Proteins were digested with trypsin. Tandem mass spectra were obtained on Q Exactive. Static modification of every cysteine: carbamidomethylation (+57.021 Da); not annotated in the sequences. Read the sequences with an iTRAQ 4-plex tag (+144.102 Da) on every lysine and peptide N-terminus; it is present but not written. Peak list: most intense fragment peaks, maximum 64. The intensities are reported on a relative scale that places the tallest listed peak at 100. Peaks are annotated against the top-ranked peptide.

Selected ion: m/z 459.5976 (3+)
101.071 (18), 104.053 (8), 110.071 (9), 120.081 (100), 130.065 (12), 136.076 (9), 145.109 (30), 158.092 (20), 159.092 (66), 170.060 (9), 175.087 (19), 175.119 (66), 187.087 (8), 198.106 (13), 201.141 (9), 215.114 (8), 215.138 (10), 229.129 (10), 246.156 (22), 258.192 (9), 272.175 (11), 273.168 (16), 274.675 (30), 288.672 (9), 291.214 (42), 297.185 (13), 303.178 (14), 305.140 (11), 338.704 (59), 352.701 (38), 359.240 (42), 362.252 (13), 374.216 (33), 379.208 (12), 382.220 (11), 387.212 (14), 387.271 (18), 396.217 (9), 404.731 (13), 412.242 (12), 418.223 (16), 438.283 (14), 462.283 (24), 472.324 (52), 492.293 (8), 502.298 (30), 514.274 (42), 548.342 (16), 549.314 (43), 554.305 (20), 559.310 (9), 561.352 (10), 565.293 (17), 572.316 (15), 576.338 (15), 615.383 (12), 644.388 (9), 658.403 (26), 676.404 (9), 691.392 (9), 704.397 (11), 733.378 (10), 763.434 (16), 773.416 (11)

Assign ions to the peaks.
101.07 is immonium Q | 120.08 is immonium F | 145.11 is whole tag | 158.09 is y1-NH3+ | 159.09 is immonium W | 175.12 is y1+ | 229.13 is y2-NH3+ | 246.16 is y2+ | 273.17 is b1+ | 359.24 is y3+ | 374.22 is b2+ | 472.32 is y4+ | 554.31 is b4-H2O+ | 572.32 is b4+ | 658.40 is y5+

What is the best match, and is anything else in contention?
QTPTFWILAR
Estimated confidence: 0.99

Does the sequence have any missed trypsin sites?
No missed sites.

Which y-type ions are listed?
y1, y2, y3, y4 and y5.